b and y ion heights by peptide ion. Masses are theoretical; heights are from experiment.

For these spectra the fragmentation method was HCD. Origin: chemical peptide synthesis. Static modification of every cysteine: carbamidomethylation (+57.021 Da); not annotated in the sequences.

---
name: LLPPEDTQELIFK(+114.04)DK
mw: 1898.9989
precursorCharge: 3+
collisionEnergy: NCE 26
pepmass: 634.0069
mz: [147.113, 227.175, 262.140, 326.177, 382.719, 439.261, 504.278, 651.346, 764.430, 788.896, 837.423, 877.514, 893.965, 894.457, 1006.557, 1023.499, 1136.583]
ab: [20, 160, 30, 30, 30, 10, 80, 320, 170, 60, 1000, 50, 20, 20, 20, 50, 10]
ion: ["y1+", "b2+", "y2+", "y4++", "y5++", "y6++", "y3+", "y4+", "y5+", "y12++", "y13++", "y6+", "y14++", "b8+", "y7+", "b9+", "b10+"]

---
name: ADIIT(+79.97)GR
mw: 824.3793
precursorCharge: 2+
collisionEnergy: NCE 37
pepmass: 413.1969
mz: [175.119, 187.071, 232.140, 300.155, 413.154, 526.238]
ab: [1000, 610, 890, 120, 90, 110]
ion: ["y1+", "b2+", "y2+", "b3+", "y3+", "y4+"]

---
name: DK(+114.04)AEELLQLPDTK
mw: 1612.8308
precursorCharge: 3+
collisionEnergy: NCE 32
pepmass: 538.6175
mz: [147.113, 230.624, 248.160, 358.172, 363.187, 400.693, 407.737, 429.209, 457.235, 460.240, 558.252, 573.324, 687.294, 701.383, 800.378, 814.467, 913.463, 1041.521]
ab: [120, 80, 480, 100, 90, 30, 20, 90, 30, 1000, 70, 520, 380, 450, 690, 190, 130, 70]
ion: ["y1+", "y4++", "y2+", "b2+", "y3+", "b6++", "y7++", "b3+", "b7++", "y4+", "b4+", "y5+", "b5+", "y6+", "b6+", "y7+", "b7+", "b8+"]

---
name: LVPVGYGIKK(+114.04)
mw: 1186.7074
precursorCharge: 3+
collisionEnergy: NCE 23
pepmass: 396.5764
mz: [213.160, 261.156, 389.251, 439.758, 488.285, 502.335, 537.819, 559.356, 722.420, 779.441, 878.509]
ab: [210, 30, 30, 20, 1000, 10, 20, 70, 50, 330, 70]
ion: ["b2+", "y1+", "y2+", "y7++", "y8++", "y3+", "y9++", "y4+", "y5+", "y6+", "y7+"]

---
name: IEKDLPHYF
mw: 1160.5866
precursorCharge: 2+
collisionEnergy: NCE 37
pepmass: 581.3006
mz: [166.086, 243.134, 329.150, 371.229, 417.229, 460.237, 466.208, 486.256, 524.759, 563.261, 599.340, 676.345, 696.393, 791.372, 833.452, 919.467, 1048.510]
ab: [190, 300, 390, 30, 80, 130, 490, 210, 30, 1000, 110, 160, 50, 280, 100, 370, 150]
ion: ["y1+", "b2+", "y2+", "b3+", "b7++", "y7++", "y3+", "b4+", "y8++", "y4+", "b5+", "y5+", "b6+", "y6+", "b7+", "y7+", "y8+"]

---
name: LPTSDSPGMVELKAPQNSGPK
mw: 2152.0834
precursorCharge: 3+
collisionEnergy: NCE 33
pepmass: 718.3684
mz: [147.113, 211.144, 244.166, 301.187, 312.192, 364.190, 388.219, 399.709, 463.756, 502.262, 520.298, 584.820, 630.321, 634.354, 699.874, 713.866, 727.373, 728.385, 776.911, 798.410, 820.427, 877.941, 886.398, 921.457, 926.505, 971.981, 985.466, 1020.507, 1039.589, 1114.509, 1168.632, 1227.593, 1267.700, 1398.741, 1455.762, 1552.815]
ab: [50, 180, 100, 100, 30, 80, 80, 20, 70, 110, 40, 20, 50, 60, 70, 10, 1000, 340, 430, 710, 230, 120, 110, 300, 340, 290, 30, 70, 150, 80, 200, 10, 110, 20, 20, 60]
ion: ["y1+", "b2+", "y2+", "y3+", "b3+", "y7++", "y4+", "y8++", "y9++", "y5+", "y10++", "y11++", "y6+", "y12++", "y13++", "b14++", "y7+", "y14++", "y15++", "y8+", "y16++", "y17++", "b9+", "y18++", "y9+", "y19++", "b10+", "y20++", "y10+", "b11+", "y11+", "b12+", "y12+", "y13+", "y14+", "y15+"]

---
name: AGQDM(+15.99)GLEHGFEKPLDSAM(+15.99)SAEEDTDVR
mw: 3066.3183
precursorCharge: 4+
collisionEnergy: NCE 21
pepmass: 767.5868
mz: [129.066, 175.119, 257.124, 274.187, 389.214, 432.191, 467.709, 490.262, 511.225, 584.743, 605.289, 633.956, 682.968, 711.979, 734.332, 735.658, 757.341, 778.672, 821.686, 850.387, 860.028, 863.374, 871.396, 893.711, 899.399, 914.912, 934.411, 937.741, 950.431, 980.427, 1021.443, 1023.948, 1067.464, 1102.983, 1167.504, 1168.479]
ab: [43, 87, 87, 261, 87, 43, 87, 174, 130, 261, 391, 87, 783, 478, 652, 261, 43, 391, 130, 87, 87, 1000, 43, 87, 87, 43, 174, 217, 435, 87, 348, 261, 130, 217, 87, 87]
ion: ["b2+", "y1+", "b3+", "y2+", "y3+", "y7++", "y8++", "y4+", "y9++", "y10++", "y5+", "b18+++", "b19+++", "b20+++", "y6+", "b21+++", "b14++", "b22+++", "b23+++", "y23+++", "b24+++", "y7+", "b16++", "b25+++", "y24+++", "b17++", "y8+", "y25+++", "b18++", "y26+++", "y9+", "b19++", "b20++", "b21++", "b22++", "y10+"]

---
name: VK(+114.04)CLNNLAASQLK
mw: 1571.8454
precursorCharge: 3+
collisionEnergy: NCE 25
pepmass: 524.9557
mz: [147.113, 260.197, 309.184, 342.214, 365.189, 365.727, 388.255, 422.211, 475.287, 478.753, 502.244, 514.271, 546.325, 615.328, 616.327, 617.362, 729.371, 730.446, 843.414, 956.498]
ab: [20, 20, 20, 30, 40, 10, 10, 300, 110, 130, 20, 30, 430, 40, 10, 1000, 90, 70, 300, 10]
ion: ["y1+", "y2+", "y6++", "b2+", "b5++", "y7++", "y3+", "b6++", "y4+", "b7++", "b3+", "b8++", "y5+", "b4+", "y11++", "y6+", "b5+", "y7+", "b6+", "b7+"]

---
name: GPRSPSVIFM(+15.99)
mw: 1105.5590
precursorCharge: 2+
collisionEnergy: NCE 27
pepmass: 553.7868
mz: [166.053, 311.183, 313.122, 341.188, 397.730, 426.206, 471.264, 582.299, 681.368, 794.452, 941.520]
ab: [470, 10, 860, 30, 60, 80, 30, 20, 340, 1000, 390]
ion: ["y1+", "b3+", "y2+", "b7++", "b8++", "y3+", "b9++", "b6+", "b7+", "b8+", "b9+"]

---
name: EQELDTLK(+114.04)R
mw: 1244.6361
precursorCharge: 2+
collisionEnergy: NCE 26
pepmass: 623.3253
mz: [175.119, 258.108, 387.151, 417.257, 430.253, 494.775, 500.235, 530.341, 558.804, 615.262, 631.389, 746.416, 859.500, 988.542]
ab: [180, 210, 110, 190, 30, 40, 20, 150, 40, 20, 480, 1000, 480, 690]
ion: ["y1+", "b2+", "b3+", "y2+", "y6++", "y7++", "b4+", "y3+", "y8++", "b5+", "y4+", "y5+", "y6+", "y7+"]

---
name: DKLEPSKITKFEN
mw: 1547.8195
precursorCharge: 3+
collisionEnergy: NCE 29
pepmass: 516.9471
mz: [133.061, 244.129, 262.103, 357.213, 376.203, 409.172, 440.250, 456.263, 483.766, 486.256, 532.293, 537.267, 570.835, 596.814, 638.314, 644.369, 653.356, 670.341, 708.890, 751.398, 798.436, 879.493, 966.525, 1063.578]
ab: [270, 270, 40, 160, 60, 60, 140, 60, 50, 420, 1000, 180, 30, 150, 630, 80, 720, 180, 110, 430, 150, 70, 50, 120]
ion: ["y1+", "b2+", "y2+", "b3+", "y6++", "y3+", "y7++", "b8++", "y8++", "b4+", "y9++", "y4+", "b10++", "y10++", "y5+", "b11++", "y11++", "b6+", "b12++", "y6+", "b7+", "y7+", "y8+", "y9+"]

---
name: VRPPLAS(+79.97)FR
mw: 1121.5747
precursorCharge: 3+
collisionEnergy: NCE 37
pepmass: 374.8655
mz: [175.119, 225.645, 256.177, 322.187, 353.230, 489.186, 563.366]
ab: [810, 40, 450, 170, 1000, 10, 60]
ion: ["y1+", "b4++", "b2+", "y2+", "b3+", "y3+", "b5+"]

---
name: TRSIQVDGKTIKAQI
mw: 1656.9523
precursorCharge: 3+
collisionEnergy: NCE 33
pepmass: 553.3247
mz: [132.102, 258.156, 260.160, 293.669, 331.198, 343.203, 345.188, 400.717, 401.263, 429.774, 458.272, 459.293, 487.287, 493.275, 536.822, 543.799, 572.377, 586.331, 600.341, 600.851, 657.393, 664.388, 673.424, 685.399, 699.907, 700.909, 763.936, 800.426, 857.448, 858.541, 973.568, 985.543, 1072.636, 1199.674]
ab: [140, 40, 80, 340, 50, 40, 50, 40, 60, 380, 480, 260, 70, 40, 40, 300, 160, 920, 240, 130, 180, 140, 450, 300, 220, 60, 130, 1000, 270, 70, 120, 80, 30, 20]
ion: ["y1+", "b2+", "y2+", "b5++", "y3+", "b6++", "b3+", "b7++", "y7++", "y8++", "b4+", "y4+", "y9++", "b9++", "y10++", "b10++", "y5+", "b5+", "b11++", "y11++", "y12++", "b12++", "y6+", "b6+", "b13++", "y13++", "b14++", "b7+", "b8+", "y8+", "y9+", "b9+", "y10+", "b11+"]